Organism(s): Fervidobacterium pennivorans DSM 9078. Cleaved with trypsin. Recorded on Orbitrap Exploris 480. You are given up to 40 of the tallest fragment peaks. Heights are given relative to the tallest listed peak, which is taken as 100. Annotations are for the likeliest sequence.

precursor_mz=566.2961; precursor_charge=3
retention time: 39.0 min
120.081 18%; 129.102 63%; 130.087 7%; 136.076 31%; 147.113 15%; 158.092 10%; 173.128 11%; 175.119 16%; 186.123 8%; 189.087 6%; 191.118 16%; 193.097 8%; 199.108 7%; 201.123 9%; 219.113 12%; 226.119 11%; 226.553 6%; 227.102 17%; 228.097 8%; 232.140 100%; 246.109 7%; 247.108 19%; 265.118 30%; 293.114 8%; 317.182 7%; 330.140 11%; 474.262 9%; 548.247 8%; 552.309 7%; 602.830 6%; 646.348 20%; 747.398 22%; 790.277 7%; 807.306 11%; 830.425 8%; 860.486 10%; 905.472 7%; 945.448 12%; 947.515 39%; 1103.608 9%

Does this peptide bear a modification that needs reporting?
No, there is none to report.

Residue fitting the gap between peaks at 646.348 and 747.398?
The gap equals 101.050 and corresponds to threonine (T), which has a residue mass of 101.048.

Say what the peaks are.
147.113 [y1+] | 646.348 [y5+] | 747.398 [y6+] | 860.486 [y7+] | 947.515 [y8+] | 474.262 [y8++] | 1103.608 [y10+] | 552.309 [y10++] | 602.830 [y11++] | 293.114 [b2+] | 129.102 [y1-H2O+] | 130.087 [y1-NH3+] | 265.118 [a2+] | 228.097 [internal STG-H2O] | 246.109 [internal STG] | 136.076 [Imm-Y]

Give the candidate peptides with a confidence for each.
EYISTGVSLTENQKK
Certainty: very high

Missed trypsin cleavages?
After K14; 1 in total.

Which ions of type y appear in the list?
y1, y5, y6, y7, y8, y10 and y11.

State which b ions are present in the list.
b2.

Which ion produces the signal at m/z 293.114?
The ion b2+ gives the peak at m/z 293.114; it corresponds to the first 2 residues (EY), charge 1+.